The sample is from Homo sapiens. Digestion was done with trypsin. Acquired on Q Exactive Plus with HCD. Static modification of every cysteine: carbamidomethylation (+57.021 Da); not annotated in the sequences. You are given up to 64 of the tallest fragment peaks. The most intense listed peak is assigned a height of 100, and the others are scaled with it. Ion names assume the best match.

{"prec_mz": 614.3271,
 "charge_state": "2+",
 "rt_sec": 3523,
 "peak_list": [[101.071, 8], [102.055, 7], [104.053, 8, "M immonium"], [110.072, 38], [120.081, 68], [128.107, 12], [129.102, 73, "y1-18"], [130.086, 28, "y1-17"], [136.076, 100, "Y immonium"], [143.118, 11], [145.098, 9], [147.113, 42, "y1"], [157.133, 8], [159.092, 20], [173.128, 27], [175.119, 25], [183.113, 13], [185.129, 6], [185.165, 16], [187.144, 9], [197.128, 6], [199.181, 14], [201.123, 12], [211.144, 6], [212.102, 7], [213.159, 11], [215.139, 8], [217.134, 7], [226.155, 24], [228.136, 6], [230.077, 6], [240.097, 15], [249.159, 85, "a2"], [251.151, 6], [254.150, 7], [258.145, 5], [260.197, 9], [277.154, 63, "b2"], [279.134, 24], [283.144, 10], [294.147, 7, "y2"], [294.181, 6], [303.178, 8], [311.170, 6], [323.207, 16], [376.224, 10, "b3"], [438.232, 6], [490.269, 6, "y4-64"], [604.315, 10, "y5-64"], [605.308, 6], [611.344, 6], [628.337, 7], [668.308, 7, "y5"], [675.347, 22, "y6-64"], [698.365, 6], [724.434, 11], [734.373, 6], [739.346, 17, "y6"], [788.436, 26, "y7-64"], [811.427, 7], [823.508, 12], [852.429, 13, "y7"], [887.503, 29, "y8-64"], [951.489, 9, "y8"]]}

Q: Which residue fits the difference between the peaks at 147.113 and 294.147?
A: With a residue mass of 147.035, methionine (M) with oxidation matches the gap of 147.034.

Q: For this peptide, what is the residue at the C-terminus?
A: The residue is lysine (K).

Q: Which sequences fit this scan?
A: YLVLANM[+15.9949]LM[+15.9949]K - 0.99